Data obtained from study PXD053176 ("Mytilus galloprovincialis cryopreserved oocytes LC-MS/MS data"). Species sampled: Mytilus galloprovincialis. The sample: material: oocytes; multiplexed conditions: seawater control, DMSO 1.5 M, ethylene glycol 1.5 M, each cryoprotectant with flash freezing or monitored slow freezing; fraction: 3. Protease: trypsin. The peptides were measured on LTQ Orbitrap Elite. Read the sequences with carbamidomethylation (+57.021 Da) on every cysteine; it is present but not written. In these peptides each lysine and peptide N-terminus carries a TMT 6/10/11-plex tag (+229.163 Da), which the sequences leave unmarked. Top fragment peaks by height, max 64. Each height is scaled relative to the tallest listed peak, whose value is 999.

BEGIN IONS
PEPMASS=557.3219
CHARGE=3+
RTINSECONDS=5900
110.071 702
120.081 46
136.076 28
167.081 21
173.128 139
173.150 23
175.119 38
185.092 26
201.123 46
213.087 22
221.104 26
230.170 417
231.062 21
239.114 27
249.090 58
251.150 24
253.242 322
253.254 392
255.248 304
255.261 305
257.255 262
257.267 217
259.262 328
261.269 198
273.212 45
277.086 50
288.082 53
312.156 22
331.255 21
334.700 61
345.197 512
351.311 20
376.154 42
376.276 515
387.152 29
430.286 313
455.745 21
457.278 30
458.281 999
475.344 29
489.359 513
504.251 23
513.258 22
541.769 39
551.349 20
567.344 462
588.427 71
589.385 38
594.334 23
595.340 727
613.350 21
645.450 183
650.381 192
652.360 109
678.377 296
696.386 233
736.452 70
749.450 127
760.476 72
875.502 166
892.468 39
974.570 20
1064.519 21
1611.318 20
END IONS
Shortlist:
1) DLHTVDDGVLK (very strong)
Mods: only the fixed ones | Elemental formula: C68[13C]8H126N16[15N]2O23 | Calculated mass: 1668.9452 Da | Mass error: -0.8 ppm | Matched intensity: 66% | Cleavages seen: 10 of 10 | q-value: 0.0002 | Species: Mytilus galloprovincialis | Order not fixed by the main ion series: none
Ions assigned: 458.281: b2; 595.340: b3; 110.071: immonium H; 376.276: y1; 489.359: y2; 345.197: b1; 567.344: a3; 230.170: tag ion; 430.286: a2; 678.377: b4-18; 696.386: b4; 645.450: y4; 875.502: y6; 173.128: internal-TV-28; 760.476: y5; 588.427: y3; 288.082: internal-DDG; 201.123: internal-TV; 892.468: b6-18; 541.769: b8^2; 387.152: internal-VDDG; 239.114: internal-HT; 221.104: internal-HT-18; 251.150: internal-LH; 504.251: b7-18^2; 513.258: b7^2; 231.062: internal-DD; 1064.519: b8-18; 455.745: b6^2; 974.570: y7